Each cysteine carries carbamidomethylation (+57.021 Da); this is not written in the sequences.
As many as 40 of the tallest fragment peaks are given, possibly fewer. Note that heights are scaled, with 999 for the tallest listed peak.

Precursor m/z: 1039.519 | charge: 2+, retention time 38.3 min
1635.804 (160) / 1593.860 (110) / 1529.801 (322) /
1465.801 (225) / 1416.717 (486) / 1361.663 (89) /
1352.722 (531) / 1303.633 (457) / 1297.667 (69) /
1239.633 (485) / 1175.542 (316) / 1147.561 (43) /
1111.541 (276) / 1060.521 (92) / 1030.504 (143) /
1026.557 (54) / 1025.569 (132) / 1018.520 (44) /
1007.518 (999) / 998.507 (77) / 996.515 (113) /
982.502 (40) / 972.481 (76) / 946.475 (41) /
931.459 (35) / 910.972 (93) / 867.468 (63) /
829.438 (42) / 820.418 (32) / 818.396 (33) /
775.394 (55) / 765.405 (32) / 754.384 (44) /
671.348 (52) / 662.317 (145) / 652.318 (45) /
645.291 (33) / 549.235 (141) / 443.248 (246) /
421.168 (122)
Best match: DAAYQIIKDELM[Oxidation]LDGNPR - confident
Mods: oxidation on M12
Calculated mass: 2077.0150 Da
Intensity explained: 88%
Backbone bonds with an ion: 12 of 17
Marked peaks:
* 671.348 = y6+
* 818.396 = y7+
* 931.459 = y8+
* 1060.521 = y9+
* 1175.542 = y10+
* 1303.633 = y11+
* 652.318 = y11++
* 1416.717 = y12+
* 1529.801 = y13+
* 765.405 = y13++
* 829.438 = y14++
* 910.972 = y15++
* 946.475 = y16++
* 421.168 = b4+
* 549.235 = b5+
* 662.317 = b6+
* 775.394 = b7+
* 1018.520 = b9+
* 1147.561 = b10+
* 1635.804 = b14+
* 754.384 = y7-CH4SO+
* 867.468 = y8-CH4SO+
* 996.515 = y9-CH4SO+
* 1111.541 = y10-CH4SO+
* 1239.633 = y11-CH4SO+
* 1352.722 = y12-CH4SO+
* 1465.801 = y13-CH4SO+
* 1593.860 = y14-CH4SO+
* 820.418 = y14-H2O++
* 645.291 = b6-NH3+
* 1007.518 = p-CH4SO++
* 1030.504 = p-H2O++

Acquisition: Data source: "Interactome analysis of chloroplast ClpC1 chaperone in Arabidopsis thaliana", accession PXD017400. Organism of origin: Arabidopsis thaliana. Conditions of this sample: material: rosette leaf, StrepTactin affinity eluate. Proteins were cut into peptides with trypsin. Spectrometer: Q Exactive.